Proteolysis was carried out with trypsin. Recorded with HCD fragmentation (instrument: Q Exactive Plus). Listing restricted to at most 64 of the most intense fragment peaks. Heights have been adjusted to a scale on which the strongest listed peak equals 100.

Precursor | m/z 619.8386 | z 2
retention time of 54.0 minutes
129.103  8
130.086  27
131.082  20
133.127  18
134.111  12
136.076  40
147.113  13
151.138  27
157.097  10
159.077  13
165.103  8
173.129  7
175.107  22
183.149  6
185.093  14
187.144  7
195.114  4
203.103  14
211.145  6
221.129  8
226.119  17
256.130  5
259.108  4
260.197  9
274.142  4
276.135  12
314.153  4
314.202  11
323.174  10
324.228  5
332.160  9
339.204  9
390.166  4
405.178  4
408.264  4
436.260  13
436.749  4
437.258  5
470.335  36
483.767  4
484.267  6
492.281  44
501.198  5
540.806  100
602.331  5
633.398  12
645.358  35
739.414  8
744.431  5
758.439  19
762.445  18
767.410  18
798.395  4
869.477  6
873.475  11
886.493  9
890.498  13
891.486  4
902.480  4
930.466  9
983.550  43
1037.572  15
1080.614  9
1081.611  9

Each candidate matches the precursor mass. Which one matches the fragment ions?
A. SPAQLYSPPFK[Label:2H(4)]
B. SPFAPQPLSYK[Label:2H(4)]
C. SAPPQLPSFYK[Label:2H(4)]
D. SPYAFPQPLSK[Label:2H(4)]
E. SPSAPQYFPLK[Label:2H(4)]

Which one? C, SAPPQLPSFYK[Label:2H(4)]. Matched b and y ions stand at 5 for A, 5 for B, 11 for C, 2 for D and 2 for E.

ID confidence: secure, 99%
Fragment matches: y1+ at 151.138; y2+ at 314.202; y5+ at 645.358; y6+ at 758.439; y7+ at 886.493; y8+ at 983.550; y8++ at 492.281; y9+ at 1080.614; y9++ at 540.806; b2+ at 159.077; b3+ at 256.130; y1-H2O+ at 133.127; y1-NH3+ at 134.111; y7-NH3+ at 869.477; y8-NH3++ at 483.767; a2+ at 131.082; internal PS-CO at 157.097; internal LP-CO at 183.149; internal PS at 185.093; internal PP at 195.114; internal LP at 211.145; internal PQ at 226.119; internal PPQ at 323.174; internal PSF at 332.160; internal PQL at 339.204; immonium Y at 136.076; y9+ isotope at 1081.611